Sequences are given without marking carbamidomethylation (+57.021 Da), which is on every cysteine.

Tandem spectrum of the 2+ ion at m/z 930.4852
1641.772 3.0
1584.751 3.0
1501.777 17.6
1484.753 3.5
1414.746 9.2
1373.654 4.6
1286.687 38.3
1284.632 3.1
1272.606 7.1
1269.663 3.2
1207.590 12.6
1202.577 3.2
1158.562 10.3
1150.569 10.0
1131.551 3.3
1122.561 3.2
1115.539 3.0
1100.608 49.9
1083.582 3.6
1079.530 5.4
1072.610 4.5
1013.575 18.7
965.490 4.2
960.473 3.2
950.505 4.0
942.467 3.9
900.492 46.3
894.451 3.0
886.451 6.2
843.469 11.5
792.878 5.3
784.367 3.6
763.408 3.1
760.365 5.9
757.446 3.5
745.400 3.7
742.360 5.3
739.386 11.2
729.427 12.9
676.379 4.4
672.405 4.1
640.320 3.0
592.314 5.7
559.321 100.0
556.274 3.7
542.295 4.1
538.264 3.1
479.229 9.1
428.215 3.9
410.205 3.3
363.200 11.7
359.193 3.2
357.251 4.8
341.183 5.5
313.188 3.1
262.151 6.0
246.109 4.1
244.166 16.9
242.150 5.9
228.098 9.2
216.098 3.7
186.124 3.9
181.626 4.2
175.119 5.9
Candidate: GSTLSQWSLGNGIPVTSR
Reliability: confident
PTMs: none
Bond coverage: 14 of 17
Ions assigned: y5 559.321; y11 1100.608; y9 900.492; y12 1286.687; y10 1013.575; y14 1501.777; y7 729.427; y3 363.200; y8 843.469; b3-H2O 228.098; y13 1414.746; y2 262.151; y1 175.119; b7 760.365; b4-H2O 341.183; b7-H2O 742.360; b3 246.109; y5-NH3 542.295; y6 672.405; b5-H2O 428.215; b9-H2O 942.467; int(SQ) 216.098; b6-H2O 556.274; y11-NH3 1083.582; y14-NH3 1484.753; b11 1131.551; b9 960.473; b4 359.193; y12-NH3 1269.663; b13-NH3 1284.632
Apparently also in the isolation window: HTGPGILSMANAGPNTNGSQFFICTAK (3+), giving y4 479.229; y5 592.314; b7 676.379; y6 739.386; b8 763.408; y7 886.451; b9 894.451; b10 965.490; b11 1079.530; b12 1150.569; y10 1158.562; b13 1207.590; y11 1272.606; y12 1373.654; y14 1584.751; y15 1641.772

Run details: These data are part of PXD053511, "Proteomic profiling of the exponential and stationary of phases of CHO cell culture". In terms of species, the sample is from Cricetulus griseus. A non-antibody-producing CHO-K1GS cell line was grown in shake flasks to compare the proteome of exponential and stationary growth phases. Cells were harvested at 96 h (exponential, n = 4 flasks) and at 168 h (stationary, n = 4 flasks) after seeding. Conditions of this sample: strain: CHO-K1GS (non-antibody producing); material: cell pellet; medium: CD FortiCHO with 4 mM L-glutamine; treatment: cycloheximide before harvest; dose: 100 µg/ml for 5 min; time: 96 h (exponential phase). Protein cleavage by trypsin. Mass spectrometer Orbitrap Eclipse, fragmentation HCD.